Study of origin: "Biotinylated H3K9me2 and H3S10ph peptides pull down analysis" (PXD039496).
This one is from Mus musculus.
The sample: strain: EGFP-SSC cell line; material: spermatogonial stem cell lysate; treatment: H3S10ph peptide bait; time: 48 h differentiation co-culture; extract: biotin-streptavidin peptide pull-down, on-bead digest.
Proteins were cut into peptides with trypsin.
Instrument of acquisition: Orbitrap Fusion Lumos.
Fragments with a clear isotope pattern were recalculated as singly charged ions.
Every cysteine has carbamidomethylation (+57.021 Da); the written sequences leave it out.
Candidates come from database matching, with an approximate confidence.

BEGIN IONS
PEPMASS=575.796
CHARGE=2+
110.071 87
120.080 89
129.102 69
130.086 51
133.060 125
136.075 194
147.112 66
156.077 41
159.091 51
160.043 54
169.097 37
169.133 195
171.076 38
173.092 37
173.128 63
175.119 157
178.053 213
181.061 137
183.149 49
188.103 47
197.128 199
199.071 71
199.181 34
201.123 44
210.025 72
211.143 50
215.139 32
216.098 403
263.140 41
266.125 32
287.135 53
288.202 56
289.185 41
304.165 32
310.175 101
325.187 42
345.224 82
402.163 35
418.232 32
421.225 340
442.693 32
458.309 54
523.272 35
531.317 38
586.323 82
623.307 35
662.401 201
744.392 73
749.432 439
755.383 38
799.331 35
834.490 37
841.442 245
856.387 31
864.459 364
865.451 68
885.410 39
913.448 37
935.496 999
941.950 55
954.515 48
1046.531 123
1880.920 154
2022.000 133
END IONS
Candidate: SQADSGFLGLR (prob. 99%)
Chemical formula: C49H79N15O17; Monoisotopic mass: 1149.5778 Da; Share of listed intensity explained: 46%; Cleavages seen: 8 of 10; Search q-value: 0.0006; Species: Mus musculus; Precursor neutral mass: 1149.577 Da; Order taken from the database: S1-Q2, G6-F7
Peak annotations: 120.080 is imm F; 175.119 is y1; 188.103 is a2; 199.071 is b2-NH3; 216.098 is b2; 287.135 is b3; 288.202 is y2; 345.224 is y3; 402.163 is b4; 458.309 is y4; 523.272 is y10-H2O++; 662.401 is y6; 749.432 is y7; 864.459 is y8; 935.496 is y9; 1046.531 is y10-NH3